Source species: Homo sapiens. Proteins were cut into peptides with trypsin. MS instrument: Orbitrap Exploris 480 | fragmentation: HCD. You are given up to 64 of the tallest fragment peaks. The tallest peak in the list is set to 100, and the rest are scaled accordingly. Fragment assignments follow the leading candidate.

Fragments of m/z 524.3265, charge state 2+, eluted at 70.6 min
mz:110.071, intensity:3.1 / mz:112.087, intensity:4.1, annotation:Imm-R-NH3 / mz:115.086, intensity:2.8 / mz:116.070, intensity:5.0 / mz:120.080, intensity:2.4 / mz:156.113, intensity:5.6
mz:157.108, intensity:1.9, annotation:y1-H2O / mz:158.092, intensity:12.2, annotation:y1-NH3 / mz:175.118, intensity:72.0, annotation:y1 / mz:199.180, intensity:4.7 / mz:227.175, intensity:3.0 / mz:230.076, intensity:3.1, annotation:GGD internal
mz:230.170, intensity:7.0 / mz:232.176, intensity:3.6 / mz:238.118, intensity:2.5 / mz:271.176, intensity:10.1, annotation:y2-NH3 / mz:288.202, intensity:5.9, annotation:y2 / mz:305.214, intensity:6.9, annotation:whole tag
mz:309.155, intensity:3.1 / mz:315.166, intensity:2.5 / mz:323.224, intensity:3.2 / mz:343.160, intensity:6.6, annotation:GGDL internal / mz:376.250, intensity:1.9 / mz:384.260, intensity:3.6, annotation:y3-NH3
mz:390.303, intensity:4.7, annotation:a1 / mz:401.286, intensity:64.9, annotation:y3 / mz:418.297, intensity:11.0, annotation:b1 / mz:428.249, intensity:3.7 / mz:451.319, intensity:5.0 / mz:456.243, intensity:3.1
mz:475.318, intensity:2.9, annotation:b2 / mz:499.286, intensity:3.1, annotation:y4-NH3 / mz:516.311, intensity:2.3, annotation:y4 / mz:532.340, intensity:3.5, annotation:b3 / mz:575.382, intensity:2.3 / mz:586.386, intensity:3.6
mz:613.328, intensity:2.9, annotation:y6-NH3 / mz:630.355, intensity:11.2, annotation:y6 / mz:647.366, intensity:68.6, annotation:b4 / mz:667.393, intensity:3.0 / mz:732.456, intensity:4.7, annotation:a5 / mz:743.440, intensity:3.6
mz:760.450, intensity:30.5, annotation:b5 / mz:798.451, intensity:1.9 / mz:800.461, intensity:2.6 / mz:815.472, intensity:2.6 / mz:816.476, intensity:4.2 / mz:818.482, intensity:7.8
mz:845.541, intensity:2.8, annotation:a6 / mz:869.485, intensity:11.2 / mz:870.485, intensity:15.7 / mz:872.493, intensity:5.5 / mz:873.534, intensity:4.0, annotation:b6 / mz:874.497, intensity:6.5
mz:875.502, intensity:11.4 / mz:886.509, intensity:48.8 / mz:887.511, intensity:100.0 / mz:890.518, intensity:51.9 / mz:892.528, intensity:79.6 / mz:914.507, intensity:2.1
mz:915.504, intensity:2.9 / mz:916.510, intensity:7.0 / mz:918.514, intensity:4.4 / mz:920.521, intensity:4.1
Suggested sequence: [+304.2071]-LGGDLLR
Estimated confidence: 0.99
Alternatives: n/a
Calculated mass: 1046.6409 Da; Share of listed intensity explained: 44%; Bonds covered: 6 of 6; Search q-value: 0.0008; From protein: Integrin beta-2 (ITGB2, P05107); Residues: 149-155; Observed mass: 1046.638 Da; Stretches of unproven order: none